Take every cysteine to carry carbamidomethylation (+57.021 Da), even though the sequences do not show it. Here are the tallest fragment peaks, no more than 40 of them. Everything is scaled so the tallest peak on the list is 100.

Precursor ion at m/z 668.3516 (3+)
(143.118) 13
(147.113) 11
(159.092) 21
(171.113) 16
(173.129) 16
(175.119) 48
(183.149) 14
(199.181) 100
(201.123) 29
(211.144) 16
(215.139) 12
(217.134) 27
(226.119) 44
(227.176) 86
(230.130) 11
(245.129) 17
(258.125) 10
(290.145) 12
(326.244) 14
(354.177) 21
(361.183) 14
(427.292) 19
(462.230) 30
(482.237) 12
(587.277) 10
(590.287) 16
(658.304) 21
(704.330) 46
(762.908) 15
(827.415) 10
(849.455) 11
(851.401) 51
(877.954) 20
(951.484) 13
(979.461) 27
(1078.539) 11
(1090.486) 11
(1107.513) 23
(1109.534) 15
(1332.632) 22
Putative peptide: LLVTPFPQQQFNQTADR, 99%
Modified residues: none
Calculated monoisotopic mass: 2002.0272 Da
Intensity explained: 76%
Bonds covered: 13 of 16
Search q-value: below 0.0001
From protein: Cytochrome c (MXAN_5402, Q1D1C4)
Location: 218-234
Protein's organism: Myxococcus xanthus
Precursor neutral mass: 2002.033 Da
Order not shown by the fragments: P5-F6, P7-Q8
Annotation:
mz,ion
173.129,int(VT-CO)
175.119,y1
199.181,a2
201.123,int(VT)
217.134,int(PF-CO)
226.119,int(PQ)
227.176,b2
245.129,int(PF)
290.145,y2
326.244,b3
354.177,int(PQQ)
361.183,y3
427.292,b4
462.230,y4
482.237,int(PQQQ)
590.287,y5
658.304,y11-NH3++
704.330,y6
851.401,y7
979.461,y8
1090.486,y9-NH3
1107.513,y9
1332.632,y11

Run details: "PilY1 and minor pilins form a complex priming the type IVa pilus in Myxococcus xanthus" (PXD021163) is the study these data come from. The sample material stems from Myxococcus xanthus DK 1622. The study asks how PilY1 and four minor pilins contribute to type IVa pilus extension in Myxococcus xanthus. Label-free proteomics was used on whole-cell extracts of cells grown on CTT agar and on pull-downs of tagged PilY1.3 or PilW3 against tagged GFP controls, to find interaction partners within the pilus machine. Cells lysed in 2% SLS at 95 °C, reduced (TCEP), alkylated (iodoacetamide), acetone precipitated, trypsin digested, C18 desalted; nanoLC C18 120 min gradient on Q Exactive Plus, data-dependent MS/MS, label-free quantification (iBAQ). Sample details: strain: DK1622 derivative. Proteolytic enzyme: trypsin.